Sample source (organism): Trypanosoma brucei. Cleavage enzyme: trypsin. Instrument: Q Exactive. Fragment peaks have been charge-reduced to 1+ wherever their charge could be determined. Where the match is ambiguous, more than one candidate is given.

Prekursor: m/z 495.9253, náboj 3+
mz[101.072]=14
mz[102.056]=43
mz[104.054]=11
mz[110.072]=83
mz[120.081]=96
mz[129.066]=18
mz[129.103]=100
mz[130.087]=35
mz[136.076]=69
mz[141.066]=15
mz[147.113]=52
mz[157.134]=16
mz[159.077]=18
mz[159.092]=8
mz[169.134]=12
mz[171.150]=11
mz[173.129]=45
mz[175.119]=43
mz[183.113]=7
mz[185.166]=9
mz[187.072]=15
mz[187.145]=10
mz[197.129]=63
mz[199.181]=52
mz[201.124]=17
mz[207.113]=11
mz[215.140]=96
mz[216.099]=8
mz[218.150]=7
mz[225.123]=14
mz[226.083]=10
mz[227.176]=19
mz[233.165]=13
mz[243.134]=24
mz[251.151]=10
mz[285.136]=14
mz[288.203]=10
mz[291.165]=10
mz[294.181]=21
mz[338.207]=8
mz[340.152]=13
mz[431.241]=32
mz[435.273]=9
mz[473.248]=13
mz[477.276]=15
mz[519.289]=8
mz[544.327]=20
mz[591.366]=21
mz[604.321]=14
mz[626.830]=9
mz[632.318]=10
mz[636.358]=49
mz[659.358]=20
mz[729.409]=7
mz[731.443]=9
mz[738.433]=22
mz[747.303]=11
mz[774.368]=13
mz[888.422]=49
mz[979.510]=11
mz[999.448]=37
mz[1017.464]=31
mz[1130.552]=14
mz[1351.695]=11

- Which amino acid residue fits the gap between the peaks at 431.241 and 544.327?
  The gap amounts to 113.086; the matching residue is leucine or isoleucine (L/I) at residue mass 113.084.

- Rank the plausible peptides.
  EILLENDDIHFK
Conf.: secure

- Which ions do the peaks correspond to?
  102.056  a1
110.072  imm. H
120.081  imm. F
129.103  y1-18
130.087  y1-17
147.113  y1
199.181  internal IL-28
215.140  a2
225.123  b2-18
227.176  internal IL
243.134  b2
251.151  internal IH
285.136  internal HF
294.181  y2
338.207  b3-18
431.241  y3
544.327  y4
659.358  y5
888.422  y7
999.448  y8-18
1017.464  y8
1130.552  y9